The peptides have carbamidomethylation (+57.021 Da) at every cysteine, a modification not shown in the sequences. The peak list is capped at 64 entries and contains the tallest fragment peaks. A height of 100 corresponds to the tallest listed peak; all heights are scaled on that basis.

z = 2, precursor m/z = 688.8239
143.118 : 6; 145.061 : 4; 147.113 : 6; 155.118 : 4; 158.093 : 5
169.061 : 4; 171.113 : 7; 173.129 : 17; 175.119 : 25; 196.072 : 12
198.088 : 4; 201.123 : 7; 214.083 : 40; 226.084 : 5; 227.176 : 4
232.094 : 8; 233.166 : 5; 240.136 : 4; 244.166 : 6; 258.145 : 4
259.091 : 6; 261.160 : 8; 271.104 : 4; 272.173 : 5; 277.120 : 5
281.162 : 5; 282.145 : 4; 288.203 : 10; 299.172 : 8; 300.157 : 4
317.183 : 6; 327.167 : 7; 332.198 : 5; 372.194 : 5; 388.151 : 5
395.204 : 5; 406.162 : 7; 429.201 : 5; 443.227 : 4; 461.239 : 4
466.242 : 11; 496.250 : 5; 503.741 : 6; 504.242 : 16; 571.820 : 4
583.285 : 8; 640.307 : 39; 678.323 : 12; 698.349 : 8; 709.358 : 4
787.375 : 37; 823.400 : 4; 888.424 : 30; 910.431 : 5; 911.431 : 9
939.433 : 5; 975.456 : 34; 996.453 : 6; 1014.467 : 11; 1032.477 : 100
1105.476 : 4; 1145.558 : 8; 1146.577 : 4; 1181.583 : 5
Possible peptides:
* GSSLGSTFGSTGYR: near certain
Modified residues: none
Monoisotopic mass: 1375.6368 Da
Share of listed intensity explained: 62%
Neutral mass: 1375.633 Da
Peak assignments: 175.119: y1, 395.204: y3, 496.250: y4, 583.285: y5, 640.307: y6, 787.375: y7, 888.424: y8, 975.456: y9, 1032.477: y10, 1145.558: y11, 145.061: b2, 232.094: b3, 158.093: y1-NH3, 1014.467: y10-H2O, 214.083: b3-H2O, 327.167: b4-H2O, 143.118: int. LG-CO, 171.113: int. LG, 173.129: int. SL-CO, 201.123: int. SL, 240.136: int. SLG-H2O, 258.145: int. SLG

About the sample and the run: The sample analysed here came from Bombyx mori. Conditions of this sample: material: whole animal; time: pupa, day 3 post-pupation; stage: pupa. Proteolysis was carried out with trypsin. MS instrument: Orbitrap Exploris 480 | fragmentation: HCD.